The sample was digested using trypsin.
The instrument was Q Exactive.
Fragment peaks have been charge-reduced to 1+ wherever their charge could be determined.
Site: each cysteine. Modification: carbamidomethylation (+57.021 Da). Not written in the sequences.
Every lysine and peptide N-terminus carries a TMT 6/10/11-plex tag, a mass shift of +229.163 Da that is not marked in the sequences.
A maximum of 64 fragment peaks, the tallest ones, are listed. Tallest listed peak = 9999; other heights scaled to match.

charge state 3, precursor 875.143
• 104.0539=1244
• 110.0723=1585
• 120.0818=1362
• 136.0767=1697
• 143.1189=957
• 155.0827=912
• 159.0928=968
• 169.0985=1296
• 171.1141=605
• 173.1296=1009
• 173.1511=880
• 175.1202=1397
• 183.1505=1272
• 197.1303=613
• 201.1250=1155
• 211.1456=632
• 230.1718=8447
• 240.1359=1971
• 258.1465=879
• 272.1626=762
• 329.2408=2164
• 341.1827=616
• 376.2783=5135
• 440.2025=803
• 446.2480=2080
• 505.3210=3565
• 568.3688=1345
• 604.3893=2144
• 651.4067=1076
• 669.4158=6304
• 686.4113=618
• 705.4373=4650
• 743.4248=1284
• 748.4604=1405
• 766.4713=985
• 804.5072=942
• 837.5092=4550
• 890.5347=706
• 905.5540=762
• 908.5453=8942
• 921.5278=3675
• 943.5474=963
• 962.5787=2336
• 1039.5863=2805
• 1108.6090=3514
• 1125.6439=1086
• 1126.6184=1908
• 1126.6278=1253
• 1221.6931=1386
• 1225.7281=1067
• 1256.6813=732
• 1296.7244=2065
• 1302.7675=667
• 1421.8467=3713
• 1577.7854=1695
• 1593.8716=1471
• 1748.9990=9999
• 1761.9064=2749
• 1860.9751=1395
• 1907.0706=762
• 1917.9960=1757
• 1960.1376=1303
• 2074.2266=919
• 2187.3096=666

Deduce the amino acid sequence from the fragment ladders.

Precursor: m/z 875.143; charge: 3+; neutral mass: 2622.407 Da.

y ions: C-terminus first, starting mass water plus a proton (19.018):
y1 376.2783: +357.2605 = K(+229.16)
y2 505.3210: +129.0427 = E
y3 604.3893: +99.0683 = V
y4 705.4373: +101.0480 = T
y5 804.5072: +99.0699 = V
y6 905.5540: +101.0468 = T
y7 962.5787: +57.0247 = G
y8 1125.6439: +163.0652 = Y
y9 1256.6813: +131.0374 = M
Step from the last y ion to MH+: 1366.73 = unidentified residues

b ions, from the N-terminus, starting at a proton (1.007):
b1 329.2408: +328.2335 = V with the terminal +229.16
b 568.3688: +239.1280 = unidentified residues
b 669.4158: +101.0470 = T
b 766.4713: +97.0555 = P
b 837.5092: +71.0379 = A
b 908.5453: +71.0361 = A
b 1039.5863: +131.0410 = M
b 1126.6184: +87.0321 = S
b 1296.7244: +170.1060 = a gap that fits A + V, or G + L/I (order open)

Given the precursor mass, the b ion at 1296.7244 and the y ion at 1256.6813 break bonds that are 71.02 apart: A

From these steps alone: V[239.1280 Da]TPAAMS[170.1060 Da]AMYGTVTVEK.

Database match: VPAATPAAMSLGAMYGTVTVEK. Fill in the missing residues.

PAA accounts for the 239.1280 gap (calc. 239.127).
LG accounts for the 170.1060 gap (calc. 170.106).
Peptide mass: 2622.417 Da (calculated).

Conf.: 0.98
Assignments:
104.0539 imm(M)
136.0767 imm(Y)
143.1189 LG-CO internal
169.0985 PA internal
171.1141 LG internal
173.1296 SL-CO internal
201.1250 SL internal
230.1718 intact tag
240.1359 PAA internal
258.1465 SLG internal
329.2408 b1
341.1827 PAAT internal
376.2783 y1
505.3210 y2
568.3688 b4
604.3893 y3
651.4067 b5-H2O
669.4158 b5
705.4373 y4
748.4604 b6-H2O
766.4713 b6
804.5072 y5
837.5092 b7
890.5347 b8-H2O
905.5540 y6
908.5453 b8
962.5787 y7
1039.5863 b9
1108.6090 b10-H2O
1125.6439 y8
1126.6184 b10
1221.6931 b11-H2O
1256.6813 y9
1296.7244 b12